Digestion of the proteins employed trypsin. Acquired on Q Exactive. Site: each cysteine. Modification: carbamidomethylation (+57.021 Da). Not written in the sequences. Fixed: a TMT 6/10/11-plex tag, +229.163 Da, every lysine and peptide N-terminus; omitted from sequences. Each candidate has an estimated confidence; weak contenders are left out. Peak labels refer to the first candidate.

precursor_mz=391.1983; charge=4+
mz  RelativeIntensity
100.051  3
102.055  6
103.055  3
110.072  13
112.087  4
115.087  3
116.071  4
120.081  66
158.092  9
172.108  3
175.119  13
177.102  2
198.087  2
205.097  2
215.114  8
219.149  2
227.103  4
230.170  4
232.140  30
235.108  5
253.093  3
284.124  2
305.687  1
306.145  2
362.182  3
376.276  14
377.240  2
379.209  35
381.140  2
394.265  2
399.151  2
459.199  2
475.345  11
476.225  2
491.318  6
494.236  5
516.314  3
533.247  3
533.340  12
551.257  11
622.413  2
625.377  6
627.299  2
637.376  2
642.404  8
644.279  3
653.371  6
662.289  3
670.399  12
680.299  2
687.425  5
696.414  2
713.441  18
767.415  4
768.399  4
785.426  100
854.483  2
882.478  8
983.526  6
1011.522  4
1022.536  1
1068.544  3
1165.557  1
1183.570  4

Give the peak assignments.
y1: 175.119
y2: 232.140
y3: 379.209
y4: 494.236
y5: 551.257
y6: 680.299
b1: 377.240
b2: 533.340
b3: 670.399
b4: 785.426
b5: 882.478
b6: 1011.522
b7: 1068.544
b8: 1183.570
y1-NH3: 158.092
y2-NH3: 215.114
y3-NH3: 362.182
y4-H2O: 476.225
y5-H2O: 533.247
y6-H2O: 662.289
b2-NH3: 516.314
b3-NH3: 653.371
b4-H2O: 767.415
b4-NH3: 768.399
b8-H2O: 1165.557
a3: 642.404
a5: 854.483
a6: 983.526
internal FG-CO: 177.102
internal FG: 205.097
internal PE: 227.103
internal HD: 253.093
internal PEG: 284.124
internal DPEG: 399.151
imm(E): 102.055
imm(H): 110.072
imm(R-NH3): 112.087
imm(F): 120.081
cleaved tag: 230.170

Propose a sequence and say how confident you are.
1) FRHDPEGDFGR | secure